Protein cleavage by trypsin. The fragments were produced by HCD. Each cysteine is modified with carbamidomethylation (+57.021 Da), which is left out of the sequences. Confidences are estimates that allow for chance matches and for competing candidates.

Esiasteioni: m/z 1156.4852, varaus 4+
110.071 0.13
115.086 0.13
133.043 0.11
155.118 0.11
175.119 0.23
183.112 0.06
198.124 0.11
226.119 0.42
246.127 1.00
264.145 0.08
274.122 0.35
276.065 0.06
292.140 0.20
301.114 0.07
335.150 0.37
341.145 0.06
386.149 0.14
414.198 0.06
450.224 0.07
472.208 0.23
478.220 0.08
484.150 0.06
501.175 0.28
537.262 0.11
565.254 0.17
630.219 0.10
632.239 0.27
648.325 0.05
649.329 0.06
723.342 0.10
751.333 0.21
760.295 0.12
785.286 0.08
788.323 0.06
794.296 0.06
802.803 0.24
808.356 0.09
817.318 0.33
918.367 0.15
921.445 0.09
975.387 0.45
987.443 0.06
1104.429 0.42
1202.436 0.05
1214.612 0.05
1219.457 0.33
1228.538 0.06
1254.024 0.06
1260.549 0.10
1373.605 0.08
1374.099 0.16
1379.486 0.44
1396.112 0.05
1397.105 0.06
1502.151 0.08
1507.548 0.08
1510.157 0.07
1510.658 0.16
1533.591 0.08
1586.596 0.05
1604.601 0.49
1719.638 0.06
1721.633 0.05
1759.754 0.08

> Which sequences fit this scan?
CLPGHWGLSHDLLGCRPCDCDVGGALDPQCDEGTGQCHCR [very high, 99%]

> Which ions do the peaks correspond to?
175.119: y1 | 335.150: y2 | 472.208: y3 | 632.239: y4 | 760.295: y5 | 817.318: y6 | 918.367: y7 | 975.387: y8 | 1104.429: y9 | 1219.457: y10 | 1379.486: y11 | 1507.548: y12 | 1604.601: y13 | 802.803: y13(2+) | 1719.638: y14 | 274.122: b2 | 565.254: b5 | 751.333: b6 | 808.356: b7 | 921.445: b8 | 1260.549: b11 | 1254.024: b21(2+) | 1396.112: b25(2+) | 1510.157: b27(2+) | 1202.436: y10-NH3 | 1586.596: y13-H2O | 794.296: y13-NH3(2+) | 133.043: a1 | 246.127: a2 | 537.262: a5 | 723.342: a6 | 198.124: internal-PQ-CO | 226.119: internal-PQ | 276.065: internal-CD | 292.140: internal-PGH | 341.145: internal-DPQ | 386.149: internal-PQC | 478.220: internal-PGHW | 501.175: internal-DPQC | 630.219: internal-PQCDE | 648.325: internal-PGHWGL | 110.071: imm H | 1510.658: b27(2+) isotope

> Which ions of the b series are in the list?
b2, b5, b6, b7, b8, b11, b21, b25 and b27.

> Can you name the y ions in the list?
y1, y2, y3, y4, y5, y6, y7, y8, y9, y10, y11, y12, y13 and y14.